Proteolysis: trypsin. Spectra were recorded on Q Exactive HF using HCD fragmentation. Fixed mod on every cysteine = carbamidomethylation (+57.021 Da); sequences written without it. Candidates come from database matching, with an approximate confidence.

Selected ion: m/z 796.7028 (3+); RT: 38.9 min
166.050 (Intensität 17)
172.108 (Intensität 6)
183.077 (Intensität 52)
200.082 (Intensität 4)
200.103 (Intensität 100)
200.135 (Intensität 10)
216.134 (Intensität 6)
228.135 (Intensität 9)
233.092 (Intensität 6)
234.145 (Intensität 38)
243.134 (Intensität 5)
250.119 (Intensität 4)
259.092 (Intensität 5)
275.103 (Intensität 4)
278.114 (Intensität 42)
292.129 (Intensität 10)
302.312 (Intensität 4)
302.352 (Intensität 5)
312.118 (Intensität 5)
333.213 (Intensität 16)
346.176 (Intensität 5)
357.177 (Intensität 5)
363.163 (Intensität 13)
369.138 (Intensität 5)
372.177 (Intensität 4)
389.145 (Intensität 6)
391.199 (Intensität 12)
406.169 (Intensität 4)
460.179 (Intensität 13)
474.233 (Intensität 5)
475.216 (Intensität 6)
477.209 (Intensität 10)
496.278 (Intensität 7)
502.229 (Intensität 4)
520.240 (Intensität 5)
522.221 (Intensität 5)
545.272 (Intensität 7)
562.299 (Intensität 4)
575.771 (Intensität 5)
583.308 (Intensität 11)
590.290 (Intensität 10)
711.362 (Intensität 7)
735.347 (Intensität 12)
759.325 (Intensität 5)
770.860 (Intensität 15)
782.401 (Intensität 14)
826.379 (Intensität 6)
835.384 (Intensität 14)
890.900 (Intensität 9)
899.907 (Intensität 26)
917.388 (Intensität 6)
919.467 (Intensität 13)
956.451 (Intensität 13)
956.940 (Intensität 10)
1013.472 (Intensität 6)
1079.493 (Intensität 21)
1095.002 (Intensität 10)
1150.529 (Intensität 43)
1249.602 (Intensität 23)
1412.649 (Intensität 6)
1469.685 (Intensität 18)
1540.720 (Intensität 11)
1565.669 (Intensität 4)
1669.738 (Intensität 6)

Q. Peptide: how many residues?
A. Length: 21 residues.

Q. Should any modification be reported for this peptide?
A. No, there is none to report.

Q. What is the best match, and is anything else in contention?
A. AQYNIEEAGYVACHAQSYVSK (near certain, 99%)

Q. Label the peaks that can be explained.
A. {"a2": 172.108, "b2-NH3": 183.077, "b2": 200.103, "y2-H2O": 216.134, "internal NI": 228.135, "y2": 234.145, "internal IE": 243.134, "internal YN-CO": 250.119, "internal EE": 259.092, "internal YN": 278.114, "internal QY": 292.129, "y3": 333.213, "internal NIE": 357.177, "b3": 363.163, "internal IEE": 372.177, "internal YNI": 391.199, "internal QYN": 406.169, "b4-NH3": 460.179, "b4": 477.209, "y4": 496.278, "internal YNIE": 520.240, "a5": 562.299, "y10++": 575.771, "y5": 583.308, "b5": 590.290, "y6": 711.362, "y13++": 735.347, "y14++": 770.860, "y7": 782.401, "y15-H2O++": 826.379, "y15++": 835.384, "y16-H2O++": 890.900, "y16++": 899.907, "y8": 919.467, "y17++": 956.451, "y18++": 1013.472, "y9": 1079.493, "y19++": 1095.002, "y10": 1150.529, "y11": 1249.602, "y12": 1412.649, "y13": 1469.685, "y14": 1540.720}

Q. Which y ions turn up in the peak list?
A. y2, y3, y4, y5, y6, y7, y8, y9, y10, y11, y12, y13, y14, y15, y16, y17, y18 and y19.

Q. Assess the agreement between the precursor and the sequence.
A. The error is +0.6 ppm relative to the theoretical m/z of 796.7023.

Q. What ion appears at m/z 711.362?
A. That's y6 at m/z 711.362, in other words the last 6 residues (QSYVSK), charge 1+.